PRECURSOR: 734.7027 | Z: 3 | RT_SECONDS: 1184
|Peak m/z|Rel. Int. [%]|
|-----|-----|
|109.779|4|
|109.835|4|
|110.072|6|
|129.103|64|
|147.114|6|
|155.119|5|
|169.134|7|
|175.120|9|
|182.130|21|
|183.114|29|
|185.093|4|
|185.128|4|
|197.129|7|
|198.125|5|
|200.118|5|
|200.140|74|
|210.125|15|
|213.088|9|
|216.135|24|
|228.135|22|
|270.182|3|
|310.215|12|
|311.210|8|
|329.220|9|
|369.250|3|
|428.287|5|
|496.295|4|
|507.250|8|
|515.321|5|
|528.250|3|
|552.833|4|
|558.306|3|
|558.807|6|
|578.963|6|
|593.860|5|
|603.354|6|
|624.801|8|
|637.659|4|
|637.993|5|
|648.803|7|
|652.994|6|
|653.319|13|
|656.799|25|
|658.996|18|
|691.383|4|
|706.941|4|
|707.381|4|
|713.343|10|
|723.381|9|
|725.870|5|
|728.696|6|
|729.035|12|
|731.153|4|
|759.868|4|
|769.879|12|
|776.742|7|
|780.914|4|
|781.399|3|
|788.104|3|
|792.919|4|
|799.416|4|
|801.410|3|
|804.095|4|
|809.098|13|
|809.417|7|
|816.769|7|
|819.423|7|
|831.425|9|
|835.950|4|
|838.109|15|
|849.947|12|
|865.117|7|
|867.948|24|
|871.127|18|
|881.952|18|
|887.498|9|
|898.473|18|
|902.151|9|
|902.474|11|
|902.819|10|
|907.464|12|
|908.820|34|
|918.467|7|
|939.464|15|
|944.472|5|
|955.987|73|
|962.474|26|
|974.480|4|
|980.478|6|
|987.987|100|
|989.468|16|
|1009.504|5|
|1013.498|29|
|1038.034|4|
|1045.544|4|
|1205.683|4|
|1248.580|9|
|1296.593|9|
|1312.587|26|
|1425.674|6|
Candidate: QVPDTSEVRIDPNTNTLM[Oxidation]R
Probability correct: 90%
Other candidates: -
Modified residues: oxidation on M18
Elemental formula: C90H152N28O34S
Monoisotopic mass: 2201.0746 Da
Precursor error: +5.3 ppm
Bonds covered: 7 of 18
Source protein: Electron transfer flavoprotein small subunit (DEACI_2541, A0A8S0WZA0)
Protein positions: 9-27
Taxon: Acididesulfobacillus acetoxydans
Observed mass: 2201.086 Da
Stretches of unproven order: Q1-V2, S6-E7, V8-D11, P12-M18
Peak labels:
- y1, 175.12
- a2, 200.14
- b2-H2O, 210.13
- b2, 228.14
- y17+++, 659.00
- y12-CH4SO++, 691.38
- y12++, 723.38
- p-H2O+++, 728.70
- p-NH3+++, 729.04
- y14++, 831.43
- y15-CH4SO++, 849.95
- y15++, 881.95
- y16-CH4SO++, 907.46
- y16++, 939.46
- y8-H2O, 944.47
- y17-CH4SO++, 955.99
- y8, 962.47
- y17++, 987.99

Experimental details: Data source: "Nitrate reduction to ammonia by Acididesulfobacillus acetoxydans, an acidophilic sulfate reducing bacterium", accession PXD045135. The sample was taken from Acididesulfobacillus acetoxydans. Sample conditions: strain: DSM 29876; material: cells; medium: anoxic basal medium with glycerol and yeast extract; time: mid-exponential phase; treatment: sulfate as electron acceptor (20 mM sulfate). The peptides come from proteins digested with trypsin. Peptides were fragmented with HCD and the spectra were recorded on Orbitrap Exploris 480.